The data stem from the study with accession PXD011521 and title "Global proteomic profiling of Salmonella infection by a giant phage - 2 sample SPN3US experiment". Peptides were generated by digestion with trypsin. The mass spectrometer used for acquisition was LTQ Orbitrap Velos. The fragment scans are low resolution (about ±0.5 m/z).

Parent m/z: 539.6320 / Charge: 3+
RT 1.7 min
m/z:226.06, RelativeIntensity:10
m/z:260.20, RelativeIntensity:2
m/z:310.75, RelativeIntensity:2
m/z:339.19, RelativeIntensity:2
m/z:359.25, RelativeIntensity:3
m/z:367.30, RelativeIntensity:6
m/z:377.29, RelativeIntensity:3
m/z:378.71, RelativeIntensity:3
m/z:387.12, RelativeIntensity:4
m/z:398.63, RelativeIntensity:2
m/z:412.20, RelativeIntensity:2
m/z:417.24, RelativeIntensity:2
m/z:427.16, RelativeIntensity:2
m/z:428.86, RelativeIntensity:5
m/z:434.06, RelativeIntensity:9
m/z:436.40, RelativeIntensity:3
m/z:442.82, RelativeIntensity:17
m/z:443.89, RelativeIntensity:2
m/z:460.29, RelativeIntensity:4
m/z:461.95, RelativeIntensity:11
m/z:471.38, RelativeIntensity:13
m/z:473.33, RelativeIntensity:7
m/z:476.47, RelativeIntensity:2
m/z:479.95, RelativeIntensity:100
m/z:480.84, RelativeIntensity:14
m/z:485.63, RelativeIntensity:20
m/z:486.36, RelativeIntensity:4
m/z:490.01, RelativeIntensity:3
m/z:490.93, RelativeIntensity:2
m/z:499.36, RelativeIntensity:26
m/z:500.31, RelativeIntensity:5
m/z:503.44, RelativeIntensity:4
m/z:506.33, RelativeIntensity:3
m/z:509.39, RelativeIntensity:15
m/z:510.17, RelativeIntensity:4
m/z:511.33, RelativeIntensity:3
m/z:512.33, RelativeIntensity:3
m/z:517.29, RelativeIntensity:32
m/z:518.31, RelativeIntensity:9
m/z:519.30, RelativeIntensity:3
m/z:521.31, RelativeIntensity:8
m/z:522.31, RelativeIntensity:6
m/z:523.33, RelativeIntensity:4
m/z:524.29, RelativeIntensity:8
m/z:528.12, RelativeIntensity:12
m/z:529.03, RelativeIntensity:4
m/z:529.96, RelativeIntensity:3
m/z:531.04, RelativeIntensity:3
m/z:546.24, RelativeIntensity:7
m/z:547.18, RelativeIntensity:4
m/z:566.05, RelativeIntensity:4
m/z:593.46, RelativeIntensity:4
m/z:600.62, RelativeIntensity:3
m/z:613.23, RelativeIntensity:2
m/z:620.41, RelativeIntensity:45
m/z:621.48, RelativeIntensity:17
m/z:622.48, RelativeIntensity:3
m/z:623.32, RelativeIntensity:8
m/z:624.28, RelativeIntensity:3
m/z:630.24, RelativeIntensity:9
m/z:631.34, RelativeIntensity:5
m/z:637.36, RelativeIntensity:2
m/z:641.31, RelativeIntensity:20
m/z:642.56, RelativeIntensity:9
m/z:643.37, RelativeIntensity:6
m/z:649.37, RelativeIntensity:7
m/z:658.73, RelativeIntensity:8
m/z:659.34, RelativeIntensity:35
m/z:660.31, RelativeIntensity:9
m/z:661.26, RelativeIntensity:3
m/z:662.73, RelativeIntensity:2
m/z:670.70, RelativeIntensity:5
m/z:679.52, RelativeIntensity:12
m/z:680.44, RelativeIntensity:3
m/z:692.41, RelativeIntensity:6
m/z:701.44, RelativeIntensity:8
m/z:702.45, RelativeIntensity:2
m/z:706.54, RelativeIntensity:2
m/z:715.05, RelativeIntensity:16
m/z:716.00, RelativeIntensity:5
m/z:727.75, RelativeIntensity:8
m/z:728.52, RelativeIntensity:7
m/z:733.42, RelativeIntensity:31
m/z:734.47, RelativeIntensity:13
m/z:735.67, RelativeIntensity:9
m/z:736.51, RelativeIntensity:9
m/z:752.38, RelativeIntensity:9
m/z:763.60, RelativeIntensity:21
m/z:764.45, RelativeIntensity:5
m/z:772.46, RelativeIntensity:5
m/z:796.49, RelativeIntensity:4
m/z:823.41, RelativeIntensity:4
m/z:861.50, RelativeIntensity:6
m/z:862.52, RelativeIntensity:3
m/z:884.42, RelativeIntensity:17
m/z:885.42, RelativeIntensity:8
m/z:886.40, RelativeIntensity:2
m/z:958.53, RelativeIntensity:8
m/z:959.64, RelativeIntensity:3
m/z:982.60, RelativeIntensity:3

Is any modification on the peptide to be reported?
No, none.

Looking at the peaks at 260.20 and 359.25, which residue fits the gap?
The gap equals 99.05 and corresponds to valine (V), which has a residue mass of 99.07.

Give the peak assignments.
260.20 is y2; 359.25 is y3; 473.33 is y4; 620.41 is y5; 733.42 is y6; 861.50 is y7; 958.53 is y8; 479.95 is y8++; 658.73 is y11++; 715.05 is y12++; 417.24 is b4; 546.24 is b5; 659.34 is b6; 884.42 is b8; 442.82 is b8++; 499.36 is b9++; 630.24 is b11++; 679.52 is b12++; 641.31 is b6-H2O; 621.48 is y5 isotope; 660.31 is b6 isotope; 734.47 is y6 isotope; 862.52 is y7 isotope; 885.42 is b8 isotope; 959.64 is y8 isotope

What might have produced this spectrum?
TSLDELPQLFNVLK (0.99)

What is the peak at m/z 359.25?
The peak at m/z 359.25 comes from y3, that is, the last 3 residues (VLK), charge 1+.

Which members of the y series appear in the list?
y2, y3, y4, y5, y6, y7, y8, y11 and y12.

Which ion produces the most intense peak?
m/z 479.95 represents y8++, namely the last 8 residues (PQLFNVLK), charge 2+.